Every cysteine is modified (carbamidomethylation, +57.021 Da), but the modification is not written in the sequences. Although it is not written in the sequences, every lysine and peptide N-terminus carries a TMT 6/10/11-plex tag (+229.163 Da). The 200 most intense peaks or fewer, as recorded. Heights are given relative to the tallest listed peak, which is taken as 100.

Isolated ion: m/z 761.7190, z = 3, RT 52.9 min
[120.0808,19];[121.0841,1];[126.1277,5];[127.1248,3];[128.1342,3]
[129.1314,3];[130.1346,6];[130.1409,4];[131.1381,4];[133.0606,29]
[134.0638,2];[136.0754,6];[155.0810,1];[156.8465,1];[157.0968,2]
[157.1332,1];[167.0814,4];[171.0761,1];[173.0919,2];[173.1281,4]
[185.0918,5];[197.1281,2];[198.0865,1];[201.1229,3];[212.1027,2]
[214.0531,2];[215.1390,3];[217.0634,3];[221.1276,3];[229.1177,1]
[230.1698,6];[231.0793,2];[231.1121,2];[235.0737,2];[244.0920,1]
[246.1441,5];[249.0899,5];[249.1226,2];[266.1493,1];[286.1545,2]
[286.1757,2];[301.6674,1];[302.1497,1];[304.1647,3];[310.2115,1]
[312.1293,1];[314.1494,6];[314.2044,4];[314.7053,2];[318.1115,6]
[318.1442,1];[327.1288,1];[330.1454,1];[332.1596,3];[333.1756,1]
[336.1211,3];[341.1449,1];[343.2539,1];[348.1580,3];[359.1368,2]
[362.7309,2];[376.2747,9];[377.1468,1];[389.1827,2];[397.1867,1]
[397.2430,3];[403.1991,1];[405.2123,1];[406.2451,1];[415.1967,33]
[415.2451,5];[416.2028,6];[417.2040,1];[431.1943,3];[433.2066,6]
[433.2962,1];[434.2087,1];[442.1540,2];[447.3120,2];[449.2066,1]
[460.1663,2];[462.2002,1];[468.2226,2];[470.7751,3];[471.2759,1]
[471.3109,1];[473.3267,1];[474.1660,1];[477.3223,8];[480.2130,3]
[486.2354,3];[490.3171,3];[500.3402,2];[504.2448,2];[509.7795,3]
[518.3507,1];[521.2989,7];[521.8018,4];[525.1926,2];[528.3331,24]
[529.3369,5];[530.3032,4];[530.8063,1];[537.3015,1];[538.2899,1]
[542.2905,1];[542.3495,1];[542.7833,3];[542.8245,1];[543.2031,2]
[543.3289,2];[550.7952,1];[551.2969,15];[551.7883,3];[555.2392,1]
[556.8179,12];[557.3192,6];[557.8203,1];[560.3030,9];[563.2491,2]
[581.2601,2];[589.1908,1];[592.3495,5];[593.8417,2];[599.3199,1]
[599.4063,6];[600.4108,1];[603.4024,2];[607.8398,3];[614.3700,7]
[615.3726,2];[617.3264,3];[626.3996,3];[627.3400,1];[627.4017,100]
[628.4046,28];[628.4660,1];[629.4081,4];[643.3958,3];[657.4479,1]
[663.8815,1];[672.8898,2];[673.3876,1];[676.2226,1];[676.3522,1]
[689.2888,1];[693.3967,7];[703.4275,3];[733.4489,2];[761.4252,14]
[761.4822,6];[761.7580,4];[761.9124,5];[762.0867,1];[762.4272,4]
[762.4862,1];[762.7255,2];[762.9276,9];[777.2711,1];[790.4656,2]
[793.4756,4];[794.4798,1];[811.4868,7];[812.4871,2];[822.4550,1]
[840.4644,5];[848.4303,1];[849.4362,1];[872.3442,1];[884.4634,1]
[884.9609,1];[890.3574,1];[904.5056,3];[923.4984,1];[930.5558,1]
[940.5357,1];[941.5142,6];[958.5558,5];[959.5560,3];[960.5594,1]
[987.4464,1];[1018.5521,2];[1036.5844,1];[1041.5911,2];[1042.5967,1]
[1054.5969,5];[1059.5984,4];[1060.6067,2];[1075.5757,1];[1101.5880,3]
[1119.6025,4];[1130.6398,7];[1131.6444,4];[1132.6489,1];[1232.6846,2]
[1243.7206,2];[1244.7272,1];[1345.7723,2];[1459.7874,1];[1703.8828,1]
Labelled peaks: 133.06: y1, 246.14: y2, 333.18: y3, 480.21: y4, 581.26: y5, 415.25: b2, 528.33: b3, 627.40: b4, 811.49: b6, 958.56: b7, 1059.60: b8, 1130.64: b9, 1243.72: b10, 1459.79: b12, 229.12: y2-NH3, 462.20: y4-H2O, 563.25: y5-H2O, 397.24: b2-H2O, 793.48: b6-H2O, 940.54: b7-H2O, 1041.59: b8-H2O, 500.34: a3, 599.41: a4, 930.56: a7, 155.08: TA-H2O internal, 157.10: PS-CO internal, 167.08: PS-H2O internal, 173.09: TA internal, 173.13: SL-CO internal, 185.09: PS internal, 197.13: VP internal, 201.12: SL internal, 215.14: LT internal, 217.06: M[Oxidation]S-H2O internal, 221.13: FT-CO internal, 231.08: TM[Oxidation]-H2O internal, 231.11: FT-H2O internal, 235.07: M[Oxidation]S internal, 244.09: DGA internal, 249.09: TM[Oxidation] internal, 249.12: FT internal, 286.18: TAL internal, 310.21: LVP internal, 314.15: PSF-H2O internal, 318.11: TM[Oxidation]S-H2O internal, 330.15: M[Oxidation]SL-H2O internal, 332.16: PSF internal, 336.12: TM[Oxidation]S internal, 348.16: M[Oxidation]SL internal, 377.15: GATM[Oxidation] internal, 433.21: PSFT internal, 449.21: TM[Oxidation]SL internal, 504.24: PSFTA internal, 617.33: PSFTAL internal, 120.08: imm. F, 230.17: tag ion, 126.13: reporter ion, 127.12: reporter ion, 128.13: reporter ion, 129.13: reporter ion, 130.13: reporter ion, 130.14: reporter ion, 131.14: reporter ion, 121.08: imm. F iso1, 134.06: y1 iso1, 434.21: PSFT internal iso1, 529.34: b3 iso1, 600.41: a4 iso1, 628.40: b4 iso1, 629.41: b4 iso2, 794.48: b6-H2O iso1, 812.49: b6 iso1, 959.56: b7 iso1, 960.56: b7 iso2, 1042.60: b8-H2O iso1, 1060.61: b8 iso1, 1131.64: b9 iso1, 1132.65: b9 iso2, 1244.73: b10 iso1
Potential peptides:
1) GQLVPSFTALTDDGATM[Oxidation]SLN (0.99)
Modified residues: oxidation on M17 | Elemental formula: C95[13C]4H160N23[15N]O35S | Theoretical neutral mass: 2282.1303 Da | Error: +2.1 ppm | Cleavages seen: 14 of 19 | Protein: Formate dehydrogenase-N subunit alpha (fdnG, A0ABX6NIA5) | Position in protein: 701-720 | Precursor neutral mass: 2282.135 Da

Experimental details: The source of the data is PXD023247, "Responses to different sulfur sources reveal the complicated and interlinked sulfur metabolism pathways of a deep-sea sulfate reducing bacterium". The biological material was derived from Oceanidesulfovibrio marinus. Experimental condition: run type: fraction series; strain: CS1; material: cells. Digestion of the proteins employed trypsin. Spectra were acquired by HCD fragmentation; the instrument was Q Exactive Plus.